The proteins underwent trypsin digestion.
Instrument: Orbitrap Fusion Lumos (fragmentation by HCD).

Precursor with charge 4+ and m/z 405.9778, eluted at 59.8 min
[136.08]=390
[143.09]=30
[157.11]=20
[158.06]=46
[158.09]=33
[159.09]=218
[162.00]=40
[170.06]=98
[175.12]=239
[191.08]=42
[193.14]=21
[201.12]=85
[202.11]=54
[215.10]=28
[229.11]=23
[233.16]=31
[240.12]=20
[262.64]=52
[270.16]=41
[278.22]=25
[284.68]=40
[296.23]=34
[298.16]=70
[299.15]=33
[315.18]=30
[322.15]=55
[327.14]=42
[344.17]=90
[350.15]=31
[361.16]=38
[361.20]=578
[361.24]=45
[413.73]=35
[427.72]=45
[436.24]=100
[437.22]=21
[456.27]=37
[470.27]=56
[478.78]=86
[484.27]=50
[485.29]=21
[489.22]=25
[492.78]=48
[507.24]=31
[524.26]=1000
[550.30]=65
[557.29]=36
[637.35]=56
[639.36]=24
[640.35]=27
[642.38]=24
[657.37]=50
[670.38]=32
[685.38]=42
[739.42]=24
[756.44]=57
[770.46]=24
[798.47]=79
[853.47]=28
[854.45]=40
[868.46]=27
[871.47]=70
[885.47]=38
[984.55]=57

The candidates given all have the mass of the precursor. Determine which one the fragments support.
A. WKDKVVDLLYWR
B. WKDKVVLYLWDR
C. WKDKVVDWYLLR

Candidate A. b and y ions matched in the spectrum: 13 for A, 6 for B and 7 for C.

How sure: firm, 99%
Assigned peaks: 136.08: imm. Y; 157.11: y1-H2O+; 158.09: b2++; 159.09: imm. W; 175.12: y1+; 215.10: int(VD); 262.64: y3++; 298.16: b2-NH3+; 315.18: b2+; 322.15: int(YW-CO); 344.17: y2-NH3+; 350.15: int(YW); 361.20: y2+; 427.72: b7-NH3++; 436.24: b7++; 484.27: b8-NH3++; 492.78: b8++; 507.24: y3-NH3+; 524.26: y3+; 637.35: y4+; 639.36: b5-H2O+; 640.35: b5-NH3+; 657.37: b5+; 739.42: b6-NH3+; 756.44: b6+; 853.47: b7-H2O+; 854.45: b7-NH3+; 871.47: b7+; 984.55: b8+